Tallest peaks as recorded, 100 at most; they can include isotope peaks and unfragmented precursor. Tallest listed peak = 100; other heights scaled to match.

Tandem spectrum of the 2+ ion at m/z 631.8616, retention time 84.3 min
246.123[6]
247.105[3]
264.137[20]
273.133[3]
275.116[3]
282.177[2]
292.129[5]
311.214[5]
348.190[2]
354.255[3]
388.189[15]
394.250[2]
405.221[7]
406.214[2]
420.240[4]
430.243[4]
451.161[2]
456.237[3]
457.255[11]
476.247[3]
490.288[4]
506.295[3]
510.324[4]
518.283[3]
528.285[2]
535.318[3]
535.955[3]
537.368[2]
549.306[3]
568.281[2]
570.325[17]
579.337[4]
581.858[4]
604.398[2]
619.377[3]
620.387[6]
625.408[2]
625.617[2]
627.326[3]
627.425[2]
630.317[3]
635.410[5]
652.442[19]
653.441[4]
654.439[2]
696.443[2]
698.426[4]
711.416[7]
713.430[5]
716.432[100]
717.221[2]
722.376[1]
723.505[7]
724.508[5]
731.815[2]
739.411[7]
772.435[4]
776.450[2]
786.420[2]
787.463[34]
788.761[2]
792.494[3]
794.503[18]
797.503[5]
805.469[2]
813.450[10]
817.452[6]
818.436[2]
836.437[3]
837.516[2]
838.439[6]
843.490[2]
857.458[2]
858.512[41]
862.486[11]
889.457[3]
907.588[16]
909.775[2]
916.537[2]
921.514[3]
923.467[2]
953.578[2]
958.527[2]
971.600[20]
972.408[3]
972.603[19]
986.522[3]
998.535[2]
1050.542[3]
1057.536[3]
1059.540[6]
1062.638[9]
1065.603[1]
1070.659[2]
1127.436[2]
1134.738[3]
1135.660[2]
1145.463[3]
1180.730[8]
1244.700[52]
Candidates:
1) QYLAAPLVM[+15.9949]LK 0.99
Modified residues: oxidation on M9; Formula: C59H99N13O15S; Calculated monoisotopic mass: 1261.7104 Da; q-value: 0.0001; Residues whose order the peaks leave open: Q1-Y2, V8-K11
Ion assignments: 264.137 -> a2 | 282.177 -> internal APL | 292.129 -> b2 | 348.190 -> internal YLA | 388.189 -> b3-NH3 | 405.221 -> b3 | 476.247 -> b4 | 506.295 -> y4 | 570.325 -> internal PLVM[+15.9949]L | 619.377 -> y5 | 627.326 -> b6-NH3 | 716.432 -> y6 | 739.411 -> b7-H2O | 787.463 -> y7 | 794.503 -> y8-CH4SO | 858.512 -> y8 | 907.588 -> y9-CH4SO | 971.600 -> y9 | 972.603 -> y9 M+1 | 1070.659 -> y10-CH4SO

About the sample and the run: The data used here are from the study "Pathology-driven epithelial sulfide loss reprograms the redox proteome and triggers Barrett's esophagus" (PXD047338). The biological source of the sample is Homo sapiens. The sample: material: esophageal biopsy. Cleaved with trypsin. Note that the instrument was timsTOF Pro 2.